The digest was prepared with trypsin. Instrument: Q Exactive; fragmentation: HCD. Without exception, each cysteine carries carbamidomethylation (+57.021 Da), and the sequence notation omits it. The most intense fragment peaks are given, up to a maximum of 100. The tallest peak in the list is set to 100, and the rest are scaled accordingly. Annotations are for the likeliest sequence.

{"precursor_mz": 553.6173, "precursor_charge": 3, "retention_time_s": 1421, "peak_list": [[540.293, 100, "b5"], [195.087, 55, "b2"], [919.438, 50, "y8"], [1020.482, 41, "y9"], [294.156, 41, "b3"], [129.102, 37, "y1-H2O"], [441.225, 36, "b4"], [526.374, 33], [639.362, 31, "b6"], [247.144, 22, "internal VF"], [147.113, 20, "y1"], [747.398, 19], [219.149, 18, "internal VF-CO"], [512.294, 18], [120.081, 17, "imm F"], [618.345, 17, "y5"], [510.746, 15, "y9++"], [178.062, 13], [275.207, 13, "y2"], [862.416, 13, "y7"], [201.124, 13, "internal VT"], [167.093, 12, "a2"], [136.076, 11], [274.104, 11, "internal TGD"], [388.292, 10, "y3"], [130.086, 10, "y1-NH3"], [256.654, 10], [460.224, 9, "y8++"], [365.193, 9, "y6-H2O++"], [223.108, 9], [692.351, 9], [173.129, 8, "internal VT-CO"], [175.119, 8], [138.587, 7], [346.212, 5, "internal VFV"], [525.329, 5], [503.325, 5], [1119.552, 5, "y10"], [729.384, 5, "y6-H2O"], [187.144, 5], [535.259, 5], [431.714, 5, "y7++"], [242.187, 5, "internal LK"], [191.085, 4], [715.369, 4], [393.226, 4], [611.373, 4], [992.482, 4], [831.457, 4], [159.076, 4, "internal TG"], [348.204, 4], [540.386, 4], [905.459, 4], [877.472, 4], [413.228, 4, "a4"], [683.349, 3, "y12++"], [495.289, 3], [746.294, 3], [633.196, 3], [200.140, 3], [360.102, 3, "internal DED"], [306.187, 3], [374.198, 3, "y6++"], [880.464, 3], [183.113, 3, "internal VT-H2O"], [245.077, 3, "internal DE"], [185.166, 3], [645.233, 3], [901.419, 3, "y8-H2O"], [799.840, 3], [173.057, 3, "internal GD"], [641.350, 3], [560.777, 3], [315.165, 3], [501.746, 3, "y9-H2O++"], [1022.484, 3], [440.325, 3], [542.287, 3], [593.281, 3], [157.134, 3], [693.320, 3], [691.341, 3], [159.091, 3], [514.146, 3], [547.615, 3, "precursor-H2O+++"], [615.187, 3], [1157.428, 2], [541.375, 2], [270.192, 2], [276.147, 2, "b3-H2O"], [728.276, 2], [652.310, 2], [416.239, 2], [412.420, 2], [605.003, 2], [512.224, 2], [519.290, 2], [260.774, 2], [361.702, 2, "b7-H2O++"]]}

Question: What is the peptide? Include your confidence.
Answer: GHVFVVTGDEDDLKK
How sure: high, 99%
Other possibilities: -

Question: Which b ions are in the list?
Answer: b2, b3, b4, b5 and b6.